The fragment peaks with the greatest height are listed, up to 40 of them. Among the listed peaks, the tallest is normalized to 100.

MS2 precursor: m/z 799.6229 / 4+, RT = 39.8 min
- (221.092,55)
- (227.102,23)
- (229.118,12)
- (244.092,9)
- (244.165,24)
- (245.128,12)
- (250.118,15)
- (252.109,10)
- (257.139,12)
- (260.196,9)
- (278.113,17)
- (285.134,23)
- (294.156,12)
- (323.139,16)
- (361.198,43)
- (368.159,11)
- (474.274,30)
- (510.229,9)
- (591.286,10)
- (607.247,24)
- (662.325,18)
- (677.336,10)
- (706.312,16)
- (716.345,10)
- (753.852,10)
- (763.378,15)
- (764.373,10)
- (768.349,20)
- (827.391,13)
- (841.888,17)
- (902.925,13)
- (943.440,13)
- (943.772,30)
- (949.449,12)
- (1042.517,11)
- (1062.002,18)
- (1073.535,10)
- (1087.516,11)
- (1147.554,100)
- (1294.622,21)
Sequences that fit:
1. GYFPEENHVGYVTN[+0.9840]GVHFPTWTATEWR - 75%
Ion assignments:
1147.554 y9
221.092 b2
361.198 y2
943.772 y24^3 isotope
607.247 PEENH internal
227.102 PE internal
285.134 HF internal
1294.622 y10
1062.002 y18^2
662.325 y5
706.312 PEENHV internal
763.378 y6
943.440 y24^3
257.139 HF-CO internal
294.156 HVG internal
949.449 y7
245.128 FP internal
368.159 b3
252.109 NH internal
591.286 y4
716.345 y11^2
244.092 EN internal

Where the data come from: Peptides were produced with trypsin as the protease. Acquired on Q Exactive with HCD.